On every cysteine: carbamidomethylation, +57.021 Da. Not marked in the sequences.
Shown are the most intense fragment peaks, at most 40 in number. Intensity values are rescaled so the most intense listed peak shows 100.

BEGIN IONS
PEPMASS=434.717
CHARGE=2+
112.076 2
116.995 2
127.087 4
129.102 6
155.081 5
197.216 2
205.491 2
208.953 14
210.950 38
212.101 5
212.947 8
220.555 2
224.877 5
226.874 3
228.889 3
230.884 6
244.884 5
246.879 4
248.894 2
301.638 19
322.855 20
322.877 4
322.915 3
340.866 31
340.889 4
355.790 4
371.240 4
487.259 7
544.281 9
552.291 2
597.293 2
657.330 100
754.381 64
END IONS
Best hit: GGPP(+15.99)GPAGSR (possible, 40%)
Precursor neutral mass: 867.419 Da
Peak labels: 657.330 is y7, 754.381 is y8, 544.281 is y6, 487.259 is y5, 212.101 is b3, 155.081 is int. GP, 127.087 is int. GP-CO

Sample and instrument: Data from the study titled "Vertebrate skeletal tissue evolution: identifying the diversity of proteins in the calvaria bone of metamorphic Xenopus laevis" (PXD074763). Species sampled: Xenopus laevis. The study characterises the protein composition of calvaria (frontoparietal) bone from metamorphic Xenopus laevis tadpoles, to compare variation between sister proteins produced by gene duplication. Bone matrix proteins were extracted sequentially with guanidine (E1) and then EDTA (E2) and analysed by shotgun proteomics. The sample: material: calvaria bone (frontoparietal); time: stage NF60 (metamorphic tadpole). The peptides result from digestion with trypsin. Measurements were performed with Q Exactive HF-X as the instrument. Where isotope peaks gave a fragment's charge, it was converted to its singly charged m/z.